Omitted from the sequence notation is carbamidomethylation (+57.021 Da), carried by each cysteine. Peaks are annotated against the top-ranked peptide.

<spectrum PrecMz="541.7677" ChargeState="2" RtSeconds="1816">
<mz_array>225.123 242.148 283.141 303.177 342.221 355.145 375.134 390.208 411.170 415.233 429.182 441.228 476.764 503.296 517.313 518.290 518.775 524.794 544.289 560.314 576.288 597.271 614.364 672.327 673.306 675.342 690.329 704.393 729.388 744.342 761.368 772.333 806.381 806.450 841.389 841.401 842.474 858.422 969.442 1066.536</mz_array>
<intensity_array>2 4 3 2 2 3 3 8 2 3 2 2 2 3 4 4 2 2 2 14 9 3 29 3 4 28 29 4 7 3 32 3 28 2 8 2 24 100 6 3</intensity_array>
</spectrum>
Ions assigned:
internal GAL: 242.15
internal MDGA: 375.13
y4-NH3: 415.23
y5: 503.30
y6: 560.31
y7: 675.34
y8: 806.38
y9: 969.44
Putative peptide: LYMDGALGSR, very high
Mods: none
Elemental formula: C46H75N13O15S
Error: -1.6 ppm
Share of listed intensity explained: 22%
Backbone bonds with an ion: 5 of 9
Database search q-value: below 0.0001
Measured neutral mass: 1081.521 Da

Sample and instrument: The sample was taken from Caulobacter vibrioides NA1000. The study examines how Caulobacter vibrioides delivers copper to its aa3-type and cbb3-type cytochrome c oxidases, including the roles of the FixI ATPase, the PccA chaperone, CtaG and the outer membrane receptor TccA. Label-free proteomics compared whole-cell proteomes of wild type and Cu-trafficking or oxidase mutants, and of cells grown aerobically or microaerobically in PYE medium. Conditions of this sample: strain: NA1000; material: whole cells. The digestion used trypsin. The measurements were made on timsTOF Pro.